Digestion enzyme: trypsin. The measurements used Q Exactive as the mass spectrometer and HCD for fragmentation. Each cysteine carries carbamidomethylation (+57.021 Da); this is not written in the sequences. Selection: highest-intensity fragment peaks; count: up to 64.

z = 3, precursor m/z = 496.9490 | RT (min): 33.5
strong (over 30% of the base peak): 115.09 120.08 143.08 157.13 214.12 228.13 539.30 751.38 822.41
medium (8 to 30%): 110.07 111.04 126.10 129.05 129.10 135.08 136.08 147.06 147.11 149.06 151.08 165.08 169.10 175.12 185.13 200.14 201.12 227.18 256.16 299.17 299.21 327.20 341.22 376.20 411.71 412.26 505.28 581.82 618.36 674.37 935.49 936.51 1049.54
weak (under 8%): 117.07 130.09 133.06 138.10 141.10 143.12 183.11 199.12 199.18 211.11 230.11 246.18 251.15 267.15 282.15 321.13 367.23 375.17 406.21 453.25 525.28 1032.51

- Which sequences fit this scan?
  #1 AAAILNLAPDHLNR 99%

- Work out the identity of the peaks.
  y1 (175.12) | y4 (539.30) | y6 (751.38) | y6²⁺ (376.20) | y7 (822.41) | y7²⁺ (411.71) | y8 (935.49) | y9 (1049.54) | y9²⁺ (525.28) | y10²⁺ (581.82) | b2 (143.08) | b3 (214.12) | b4 (327.20) | y9-NH3 (1032.51) | a2 (115.09) | a4 (299.21) | AP-CO internal (141.10) | AI-CO internal (157.13) | AP internal (169.10) | AI internal (185.13) | IL-CO internal (199.18) | LN-CO internal (200.14) | IL internal (227.18) | LN internal (228.13) | HL internal (251.15) | AAI internal (256.16) | NLA internal (299.17) | ILN internal (341.22) | AILN internal (412.26) | H immonium (110.07)

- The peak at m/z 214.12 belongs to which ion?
  m/z 214.12: b3, the first 3 residues (AAA), charge 1+.

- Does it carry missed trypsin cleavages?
  Missed sites: 0.

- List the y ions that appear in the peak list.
  y1, y4, y6, y7, y8, y9 and y10.

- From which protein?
  UDP-N-acetylmuramoylalanine--D-glutamate ligase (murD, E6MGC8, Pseudoramibacter alactolyticus), residues 184 to 197.